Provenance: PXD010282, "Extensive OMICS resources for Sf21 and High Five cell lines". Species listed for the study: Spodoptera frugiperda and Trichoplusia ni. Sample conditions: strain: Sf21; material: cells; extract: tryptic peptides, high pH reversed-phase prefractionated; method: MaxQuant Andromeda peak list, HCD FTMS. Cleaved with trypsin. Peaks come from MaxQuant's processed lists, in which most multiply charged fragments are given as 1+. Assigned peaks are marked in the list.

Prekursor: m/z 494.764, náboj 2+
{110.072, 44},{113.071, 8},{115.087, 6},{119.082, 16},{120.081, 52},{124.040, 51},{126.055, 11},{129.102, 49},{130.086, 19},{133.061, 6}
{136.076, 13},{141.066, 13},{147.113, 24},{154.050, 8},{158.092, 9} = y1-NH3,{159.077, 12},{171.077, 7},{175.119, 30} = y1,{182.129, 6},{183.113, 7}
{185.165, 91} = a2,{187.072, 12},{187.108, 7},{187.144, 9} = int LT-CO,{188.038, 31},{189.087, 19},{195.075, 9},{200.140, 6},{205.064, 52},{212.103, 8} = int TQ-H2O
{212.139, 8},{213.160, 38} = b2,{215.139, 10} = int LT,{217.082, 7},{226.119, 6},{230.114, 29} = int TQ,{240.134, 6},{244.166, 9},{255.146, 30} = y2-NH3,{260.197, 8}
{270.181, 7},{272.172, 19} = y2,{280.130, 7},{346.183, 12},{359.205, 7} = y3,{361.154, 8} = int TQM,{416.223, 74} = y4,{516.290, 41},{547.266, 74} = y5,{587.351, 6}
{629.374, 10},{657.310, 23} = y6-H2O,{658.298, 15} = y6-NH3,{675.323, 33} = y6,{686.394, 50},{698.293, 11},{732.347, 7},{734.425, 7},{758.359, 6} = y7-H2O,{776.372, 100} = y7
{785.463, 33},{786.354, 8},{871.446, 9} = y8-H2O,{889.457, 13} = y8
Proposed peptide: VLTQMGSPR (prob. 99%)
Modifications: none
Monoisotopic mass: 987.5172 Da
Cleavages seen: 8 of 8
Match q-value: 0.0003
Residues whose order the peaks leave open: none